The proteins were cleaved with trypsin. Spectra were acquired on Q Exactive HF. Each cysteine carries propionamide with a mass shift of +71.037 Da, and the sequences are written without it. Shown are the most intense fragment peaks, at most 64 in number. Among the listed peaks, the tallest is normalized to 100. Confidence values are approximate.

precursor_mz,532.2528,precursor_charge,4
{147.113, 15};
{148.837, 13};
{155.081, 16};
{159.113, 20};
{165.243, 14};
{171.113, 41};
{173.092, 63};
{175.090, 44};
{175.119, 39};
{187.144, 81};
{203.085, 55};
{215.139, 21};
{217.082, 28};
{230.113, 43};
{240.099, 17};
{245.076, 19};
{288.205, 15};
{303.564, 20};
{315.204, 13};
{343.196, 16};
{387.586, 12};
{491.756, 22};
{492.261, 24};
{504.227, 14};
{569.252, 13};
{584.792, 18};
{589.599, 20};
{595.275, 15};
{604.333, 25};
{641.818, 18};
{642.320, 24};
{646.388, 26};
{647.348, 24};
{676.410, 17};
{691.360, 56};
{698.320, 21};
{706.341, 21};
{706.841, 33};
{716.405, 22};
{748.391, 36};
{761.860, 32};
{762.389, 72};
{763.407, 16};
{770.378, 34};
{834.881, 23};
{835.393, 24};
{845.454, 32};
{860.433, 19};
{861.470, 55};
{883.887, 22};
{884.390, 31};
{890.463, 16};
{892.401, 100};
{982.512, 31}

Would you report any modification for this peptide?
No, none.

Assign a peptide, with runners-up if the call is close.
  TAGIDEQENWHEGKENIR	99%

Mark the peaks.
b2-H2O (155.081) | b2 (173.092) | y1 (175.119) | b3 (230.113) | y2 (288.205) | a4 (315.204) | b4 (343.196) | y8++ (491.756) | y8++ iso1 (492.261) | b6-H2O (569.252) | y9++ (584.792) | y14+++ (595.275) | y10++ (641.818) | y10++ iso1 (642.320) | y11++ (706.341) | y11++ iso1 (706.841) | y6 (716.405) | y12-NH3++ (761.860) | y12++ (770.378) | y13++ (834.881) | y7 (845.454) | y14-NH3++ (883.887) | y14-NH3++ iso1 (884.390) | y14++ (892.401) | y8 (982.512)

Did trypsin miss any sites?
The count is 1, after K14.

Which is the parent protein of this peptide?
Cytosol aminopeptidase (LAP3, P00727), residues 105 to 122.

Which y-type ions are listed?
y1, y2, y6, y7, y8, y9, y10, y11, y12, y13 and y14.